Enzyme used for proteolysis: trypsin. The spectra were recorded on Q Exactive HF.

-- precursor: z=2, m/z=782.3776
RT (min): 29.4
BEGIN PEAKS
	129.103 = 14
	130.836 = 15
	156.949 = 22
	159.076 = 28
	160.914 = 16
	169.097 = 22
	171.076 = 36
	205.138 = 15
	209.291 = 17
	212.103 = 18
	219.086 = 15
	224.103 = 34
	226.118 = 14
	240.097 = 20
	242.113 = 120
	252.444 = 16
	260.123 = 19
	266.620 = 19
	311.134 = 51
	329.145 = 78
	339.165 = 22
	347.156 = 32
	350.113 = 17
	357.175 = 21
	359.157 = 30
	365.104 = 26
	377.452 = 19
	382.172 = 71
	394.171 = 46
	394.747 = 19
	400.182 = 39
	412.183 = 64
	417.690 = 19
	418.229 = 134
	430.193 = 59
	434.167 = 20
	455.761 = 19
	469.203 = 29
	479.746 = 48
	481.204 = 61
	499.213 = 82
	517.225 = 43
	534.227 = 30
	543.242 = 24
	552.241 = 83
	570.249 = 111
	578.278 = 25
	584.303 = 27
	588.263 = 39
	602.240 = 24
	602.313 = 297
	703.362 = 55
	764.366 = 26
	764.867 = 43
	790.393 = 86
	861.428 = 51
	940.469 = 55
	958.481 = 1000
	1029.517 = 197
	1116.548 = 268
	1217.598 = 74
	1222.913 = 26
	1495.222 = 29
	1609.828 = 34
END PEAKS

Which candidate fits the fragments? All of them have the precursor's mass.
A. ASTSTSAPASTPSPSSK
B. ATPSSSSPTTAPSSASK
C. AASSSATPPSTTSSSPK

Option: A; peptide: ASTSTSAPASTPSPSSK. b and y ions with a match: 13 for A, 1 for B and 1 for C.

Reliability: high
Identified fragments: 418.23: y4, 602.31: y6, 703.36: y7, 790.39: y8, 861.43: y9, 958.48: y10, 479.75: y10++, 1029.52: y11, 1116.55: y12, 1217.60: y13, 159.08: b2, 260.12: b3, 347.16: b4, 129.10: y1-H2O, 584.30: y6-H2O, 940.47: y10-H2O, 242.11: b3-H2O, 329.15: b4-H2O, 430.19: b5-H2O, 517.23: b6-H2O, 588.26: b7-H2O, 169.10: internal AP, 357.18: internal TSAP, 359.16: internal SPSS